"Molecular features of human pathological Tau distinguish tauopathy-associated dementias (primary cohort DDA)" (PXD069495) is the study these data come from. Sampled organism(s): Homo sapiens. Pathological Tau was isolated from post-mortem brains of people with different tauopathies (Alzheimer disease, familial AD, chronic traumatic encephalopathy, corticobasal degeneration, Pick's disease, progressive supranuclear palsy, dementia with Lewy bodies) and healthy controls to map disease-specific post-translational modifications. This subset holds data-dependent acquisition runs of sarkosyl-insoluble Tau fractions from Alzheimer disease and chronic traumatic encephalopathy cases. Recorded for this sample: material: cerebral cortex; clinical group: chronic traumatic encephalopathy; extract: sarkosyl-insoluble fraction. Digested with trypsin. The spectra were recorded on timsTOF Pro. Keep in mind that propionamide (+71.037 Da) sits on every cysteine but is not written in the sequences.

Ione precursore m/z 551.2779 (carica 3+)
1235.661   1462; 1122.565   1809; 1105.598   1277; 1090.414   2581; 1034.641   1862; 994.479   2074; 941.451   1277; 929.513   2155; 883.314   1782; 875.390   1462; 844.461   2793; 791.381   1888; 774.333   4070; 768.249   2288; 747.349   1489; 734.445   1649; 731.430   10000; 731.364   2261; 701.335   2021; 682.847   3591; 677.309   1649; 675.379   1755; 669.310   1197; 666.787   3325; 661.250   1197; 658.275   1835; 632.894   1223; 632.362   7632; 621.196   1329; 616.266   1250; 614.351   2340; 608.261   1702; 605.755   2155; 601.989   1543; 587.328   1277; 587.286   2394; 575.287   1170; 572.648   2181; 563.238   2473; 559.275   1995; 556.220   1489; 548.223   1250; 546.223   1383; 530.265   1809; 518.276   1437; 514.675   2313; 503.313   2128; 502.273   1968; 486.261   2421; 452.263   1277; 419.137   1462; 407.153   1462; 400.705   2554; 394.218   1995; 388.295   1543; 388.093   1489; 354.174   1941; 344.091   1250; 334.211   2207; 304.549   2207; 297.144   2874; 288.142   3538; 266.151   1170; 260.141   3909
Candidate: LCELEDFVEDLKK (99%)
PTMs: only the fixed ones | Chemical formula: C73H118N16O25S | Share of listed intensity explained: 34% | Cleavages seen: 8 of 12 | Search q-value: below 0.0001 | Protein: Sickle tail protein homolog (KIAA1217, Q5T5P2) | Residues: 725-737 | Protein's organism: Homo sapiens | Measured neutral mass: 1650.812 Da | Order not fixed by the main ion series: L1-C2, E5-D6, L11-K13
Peak labels: y3 = 388.295 | y4 = 503.313 | y5 = 632.362 | y6 = 731.430 | y9 = 1122.565 | y10 = 1235.661 | y11(2+) = 682.847 | b2 = 288.142 | b4 = 530.265 | b6 = 774.333 | y5-H2O = 614.351 | a2 = 260.141 | a4 = 502.273 | CELE internal = 546.223